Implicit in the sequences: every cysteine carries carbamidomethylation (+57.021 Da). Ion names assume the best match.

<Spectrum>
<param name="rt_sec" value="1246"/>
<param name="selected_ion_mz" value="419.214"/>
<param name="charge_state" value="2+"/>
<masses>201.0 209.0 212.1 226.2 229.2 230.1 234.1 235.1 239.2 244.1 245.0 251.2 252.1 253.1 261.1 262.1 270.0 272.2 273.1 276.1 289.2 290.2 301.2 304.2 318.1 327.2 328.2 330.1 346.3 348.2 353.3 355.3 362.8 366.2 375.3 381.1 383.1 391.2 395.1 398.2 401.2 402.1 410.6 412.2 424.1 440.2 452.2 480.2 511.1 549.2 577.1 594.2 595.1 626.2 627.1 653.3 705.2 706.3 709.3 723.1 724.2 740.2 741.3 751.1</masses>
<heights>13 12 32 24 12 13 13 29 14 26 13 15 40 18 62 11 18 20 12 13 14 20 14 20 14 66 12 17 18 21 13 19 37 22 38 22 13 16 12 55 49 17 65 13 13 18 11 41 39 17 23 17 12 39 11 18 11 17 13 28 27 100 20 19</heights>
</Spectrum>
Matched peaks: {"b2": 212.1, "y2": 261.1, "b3": 327.2, "y3": 398.2, "b4": 440.2, "y4": 511.1, "b5": 577.1, "y5": 626.2, "y5 M+1": 627.1, "y6": 740.2, "y6 M+1": 741.3}
Interpretation: PNDIHNK
Conf.: 99%
Alternatives: none close
Bonds covered: 5 of 6; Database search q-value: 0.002; Taxon: Bacillus subtilis; Neutral mass: 836.413 Da

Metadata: The sample is from Bacillus subtilis subsp. subtilis NCIB 3610 = ATCC 6051 = DSM 10. Sample details: strain: NCIB 3610; material: pellicle biofilm cells; time: 28 h. Protease used: trypsin. The technique used to fragment the peptides was HCD. Fragment tolerance: 0.5 m/z.